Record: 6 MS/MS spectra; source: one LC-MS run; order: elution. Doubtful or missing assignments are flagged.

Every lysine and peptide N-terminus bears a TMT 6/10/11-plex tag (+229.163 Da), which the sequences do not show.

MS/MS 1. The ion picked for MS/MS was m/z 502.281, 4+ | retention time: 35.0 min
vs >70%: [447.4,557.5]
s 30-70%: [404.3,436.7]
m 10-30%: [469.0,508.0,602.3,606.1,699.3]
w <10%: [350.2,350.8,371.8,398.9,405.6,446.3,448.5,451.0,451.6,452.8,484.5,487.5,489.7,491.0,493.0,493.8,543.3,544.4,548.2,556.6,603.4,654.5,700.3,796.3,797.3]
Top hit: HSQN[Deamidated]GFIVPPPPEK (0.85)
Modified residues: deamidation on N4; Explained intensity: 66%; Taxon: Homo sapiens
Fragment ions:
350.2 → y4++
398.9 → y5++
447.4 → y6++
508.0 → b7++
557.5 → b8++
602.3 → y3+
603.4 → y3+ M+1
606.1 → b9++
654.5 → b10++
699.3 → y4+
700.3 → y4+ M+1

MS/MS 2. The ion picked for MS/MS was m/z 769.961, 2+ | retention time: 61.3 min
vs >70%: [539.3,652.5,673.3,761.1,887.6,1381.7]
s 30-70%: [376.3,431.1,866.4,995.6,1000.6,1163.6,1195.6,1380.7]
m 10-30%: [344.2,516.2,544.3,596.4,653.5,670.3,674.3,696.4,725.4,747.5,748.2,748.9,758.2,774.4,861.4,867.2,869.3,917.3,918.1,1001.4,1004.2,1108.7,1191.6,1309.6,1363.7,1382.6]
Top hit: NSLETLLYK (0.99)
Modified residues: only the fixed ones; Explained intensity: 69%; Taxon: Homo sapiens
Fragment ions:
344.2 → b1+
376.3 → y1+
431.1 → b2+
516.2 → a3+
539.3 → y2+
544.3 → b3+
652.5 → y3+
653.5 → y3+ M+1
673.3 → b4+
674.3 → b4+ M+1
761.1 → precursor-H2O++
774.4 → b5+
866.4 → y5+
867.2 → y5+ M+1
869.3 → b6-H2O+
887.6 → b6+
995.6 → y6+
1000.6 → b7+
1001.4 → b7+ M+1
1108.7 → y7+
1163.6 → b8+
1195.6 → y8+

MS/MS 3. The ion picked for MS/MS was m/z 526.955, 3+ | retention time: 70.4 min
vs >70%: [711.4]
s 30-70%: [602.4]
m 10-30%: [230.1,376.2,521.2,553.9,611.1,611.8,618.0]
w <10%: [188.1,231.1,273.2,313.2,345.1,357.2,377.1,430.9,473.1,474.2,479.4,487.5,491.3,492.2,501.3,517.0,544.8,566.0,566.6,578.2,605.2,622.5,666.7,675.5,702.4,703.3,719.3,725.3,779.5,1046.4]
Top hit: unassigned

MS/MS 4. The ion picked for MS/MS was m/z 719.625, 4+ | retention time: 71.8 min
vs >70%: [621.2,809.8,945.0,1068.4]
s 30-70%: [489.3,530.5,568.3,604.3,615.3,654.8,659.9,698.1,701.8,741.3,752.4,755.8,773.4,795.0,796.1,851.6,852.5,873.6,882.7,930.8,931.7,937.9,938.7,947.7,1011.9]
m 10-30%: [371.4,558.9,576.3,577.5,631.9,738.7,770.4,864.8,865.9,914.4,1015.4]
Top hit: ASLNPSDTPPSVVNEDFLHDLK and a sodium ion in place of a proton (+21.982 Da), position not fixed by the fragments (0.40)
Fragment ions:
371.4 → y4++
489.3 → y2+
558.9 → y7++
604.3 → y3+
615.3 → b4+
621.2 → y14+++
654.8 → y15+++
738.7 → b13-H2O++
741.3 → y4+
882.7 → y13++
914.4 → b7+
930.8 → y14++
937.9 → b16++
1011.9 → b17++
1015.4 → b8+
1068.4 → b18++

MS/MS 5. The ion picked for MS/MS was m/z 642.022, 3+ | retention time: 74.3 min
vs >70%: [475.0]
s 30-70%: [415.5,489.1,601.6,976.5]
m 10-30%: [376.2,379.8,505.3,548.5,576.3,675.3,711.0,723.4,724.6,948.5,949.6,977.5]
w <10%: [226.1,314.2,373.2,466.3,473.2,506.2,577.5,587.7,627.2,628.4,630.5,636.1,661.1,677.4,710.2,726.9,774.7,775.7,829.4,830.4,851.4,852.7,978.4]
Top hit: FLHMAFPQFAEK (0.99)
Modified residues: only the fixed ones; Explained intensity: 83%; Taxon: Homo sapiens; Termini: one end was not made by the enzyme
Fragment ions:
314.2 → b3++
376.2 → y1+
379.8 → b4++
415.5 → b5++
475.0 → y6++
489.1 → b6++
505.3 → y2+
506.2 → y2+ M+1
548.5 → y7++
576.3 → y3+
577.5 → y3+ M+1
601.6 → b8++
627.2 → b3+
636.1 → precursor-H2O+++
675.3 → b9++
723.4 → y4+
724.6 → y4+ M+1
829.4 → b5+
830.4 → b5+ M+1
851.4 → y5+
948.5 → y6+
949.6 → y6+ M+1
976.5 → b6+
977.5 → b6+ M+1

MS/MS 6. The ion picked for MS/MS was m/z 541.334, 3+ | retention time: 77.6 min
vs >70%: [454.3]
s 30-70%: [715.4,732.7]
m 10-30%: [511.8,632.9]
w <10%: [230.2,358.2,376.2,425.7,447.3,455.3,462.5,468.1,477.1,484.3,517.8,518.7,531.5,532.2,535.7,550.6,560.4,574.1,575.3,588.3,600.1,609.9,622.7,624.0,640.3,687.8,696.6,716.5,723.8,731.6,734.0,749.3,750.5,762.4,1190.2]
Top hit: QLEDILVLAK + a sodium ion in place of a proton (+21.982 Da) (site open) (0.90)
Taxon: Homo sapiens
Fragment ions:
376.2 → y1+
447.3 → y2+
454.3 → b2-NH3+
455.3 → b2-NH3+ M+1
511.8 → y7++
588.3 → b8++
600.1 → b3+
632.9 → y9++

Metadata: Source organism: Homo sapiens. The study introduces iDAPT, a combined transposase/peroxidase method that tags DNA and proteins at accessible chromatin, and uses iDAPT-MS to identify proteins bound to open chromatin. It was applied to human leukemia cell lines, including granulocytic differentiation of acute promyelocytic leukemia cells. Conditions are multiplexed by TMT labelling within each run. Conditions of this sample: material: nuclear lysate; extract: streptavidin enrichment of biotin-tagged chromatin proteins. Cleaved with trypsin. Instrument = LTQ Orbitrap; fragmentation = CID. Fragment tolerance: 0.5 m/z.